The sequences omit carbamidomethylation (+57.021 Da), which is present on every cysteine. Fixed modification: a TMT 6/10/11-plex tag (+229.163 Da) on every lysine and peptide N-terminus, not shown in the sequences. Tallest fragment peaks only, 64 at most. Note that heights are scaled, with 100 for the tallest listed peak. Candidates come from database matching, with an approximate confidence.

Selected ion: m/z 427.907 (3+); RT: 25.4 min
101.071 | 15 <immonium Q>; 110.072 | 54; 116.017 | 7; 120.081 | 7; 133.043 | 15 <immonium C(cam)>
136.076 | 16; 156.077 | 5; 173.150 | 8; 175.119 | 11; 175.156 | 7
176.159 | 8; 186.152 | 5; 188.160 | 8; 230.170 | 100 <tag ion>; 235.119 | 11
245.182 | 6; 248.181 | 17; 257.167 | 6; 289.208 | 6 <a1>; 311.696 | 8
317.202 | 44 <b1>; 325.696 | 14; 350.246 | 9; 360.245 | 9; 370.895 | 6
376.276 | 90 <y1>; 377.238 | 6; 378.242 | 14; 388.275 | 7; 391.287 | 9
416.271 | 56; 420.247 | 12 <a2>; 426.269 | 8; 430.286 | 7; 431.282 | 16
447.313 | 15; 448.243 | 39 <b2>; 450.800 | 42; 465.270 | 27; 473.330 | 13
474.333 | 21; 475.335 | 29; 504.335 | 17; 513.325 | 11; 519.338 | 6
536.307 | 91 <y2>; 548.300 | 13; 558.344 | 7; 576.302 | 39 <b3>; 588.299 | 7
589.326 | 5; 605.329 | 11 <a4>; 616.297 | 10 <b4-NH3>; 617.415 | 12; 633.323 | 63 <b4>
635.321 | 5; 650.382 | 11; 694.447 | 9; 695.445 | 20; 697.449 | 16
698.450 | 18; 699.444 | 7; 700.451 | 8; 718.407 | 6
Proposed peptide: SMQGLCK, 99%
Calculated mass: 1280.6987 Da
Share of listed intensity explained: 44%
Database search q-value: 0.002
Protein: Solute carrier family 25 member 3 (SLC25A3, Q00325)
Residues: 131-137
Cleavage: one end was not made by the enzyme

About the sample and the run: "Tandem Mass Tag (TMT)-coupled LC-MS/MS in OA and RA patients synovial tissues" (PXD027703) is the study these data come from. Organism of origin: Homo sapiens. The sample: run type: fraction series; material: synovial tissue; mixed groups: rheumatoid arthritis pools and osteoarthritis pools; extract: high pH reversed-phase peptide fraction. Proteolytic enzyme: trypsin. MS instrument: Q Exactive | fragmentation: HCD.